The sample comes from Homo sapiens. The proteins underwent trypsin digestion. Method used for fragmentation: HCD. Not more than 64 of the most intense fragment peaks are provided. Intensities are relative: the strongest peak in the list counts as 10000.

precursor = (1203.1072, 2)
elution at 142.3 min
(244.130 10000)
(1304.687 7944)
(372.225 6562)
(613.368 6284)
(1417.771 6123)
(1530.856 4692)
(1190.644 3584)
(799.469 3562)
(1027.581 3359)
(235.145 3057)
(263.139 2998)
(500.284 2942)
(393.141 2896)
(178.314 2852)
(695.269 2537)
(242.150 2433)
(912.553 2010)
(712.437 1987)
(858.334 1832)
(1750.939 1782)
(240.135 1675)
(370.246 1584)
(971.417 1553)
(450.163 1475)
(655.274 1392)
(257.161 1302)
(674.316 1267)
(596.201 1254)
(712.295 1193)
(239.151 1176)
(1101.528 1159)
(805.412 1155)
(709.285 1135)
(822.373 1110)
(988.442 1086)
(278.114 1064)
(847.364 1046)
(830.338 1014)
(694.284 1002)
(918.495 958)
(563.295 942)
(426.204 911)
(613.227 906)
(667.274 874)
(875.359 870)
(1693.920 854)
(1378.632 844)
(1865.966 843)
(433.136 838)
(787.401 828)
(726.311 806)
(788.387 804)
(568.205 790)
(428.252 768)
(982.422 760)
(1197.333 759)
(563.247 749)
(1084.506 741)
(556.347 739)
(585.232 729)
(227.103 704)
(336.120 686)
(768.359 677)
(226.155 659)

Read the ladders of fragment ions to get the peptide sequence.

The 2+ precursor at m/z 1203.1072 corresponds to a neutral mass of 2404.200 Da.

The y ions, taken from the C-terminus, build up from water plus a proton (19.018):
y2 244.130: +225.112 = tentatively P + Q, order unknown
y3 372.225: +128.095 = K
y4 500.284: +128.059 = Q
y5 613.368: +113.084 = L/I
y6 712.437: +99.069 = V
y7 799.469: +87.032 = S
y8 912.553: +113.084 = L/I
y9 1027.581: +115.028 = D
y10 1190.644: +163.063 = Y
y11 1304.687: +114.043 = N
y12 1417.771: +113.084 = L/I
y13 1530.856: +113.085 = L/I
y14 1693.920: +163.064 = Y
y15 1750.939: +57.019 = G
y16 1865.966: +115.027 = D
Subtracting the last y ion from MH+: 539.24 = residues left unassigned

b ions: N-terminus first, starting mass one proton (1.007):
b2 263.139: +262.132 = tentatively V + Y, order unknown
b3 426.204: +163.065 = Y
b5 655.274: +229.070 = tentatively D + N, order unknown
b6 712.295: +57.021 = G
b7 875.359: +163.064 = Y
b8 988.442: +113.083 = L/I
b9 1101.528: +113.086 = L/I
b11 1378.632: +277.104 = tentatively N + Y, order unknown

Joining the ladders at b 426.204 and y 1865.966: 114.04 = N

The steps fix [262.132 Da]YNDGYLLNYDLSVLQK[225.112 Da], where a mass stands for residues that they leave open. L stands for leucine or isoleucine, which have the same mass.

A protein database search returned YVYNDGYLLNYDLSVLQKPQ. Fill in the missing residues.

The gap of 262.132 is YV, calculated 262.132.
The gap of 225.112 is PQ, calculated 225.111.
The peptide's calculated mass is 2404.195 Da.

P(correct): 99%
Fragment matches: 244.130 (y2); 372.225 (y3); 500.284 (y4); 613.368 (y5); 712.437 (y6); 799.469 (y7); 912.553 (y8); 1027.581 (y9); 1190.644 (y10); 1304.687 (y11); 1417.771 (y12); 1530.856 (y13); 1693.920 (y14); 1750.939 (y15); 1865.966 (y16); 263.139 (b2); 426.204 (b3); 655.274 (b5); 712.295 (b6); 875.359 (b7); 988.442 (b8); 1101.528 (b9); 1378.632 (b11); 227.103 (y2-NH3); 694.284 (b6-H2O); 695.269 (b6-NH3); 858.334 (b7-NH3); 971.417 (b8-NH3); 1084.506 (b9-NH3); 235.145 (a2); 847.364 (a7); 226.155 (int. KP); 242.150 (int. LQ); 257.161 (int. QK); 278.114 (int. YN); 336.120 (int. DGY); 370.246 (int. LQK); 393.141 (int. YND); 428.252 (int. SVLQ); 450.163 (int. YNDG)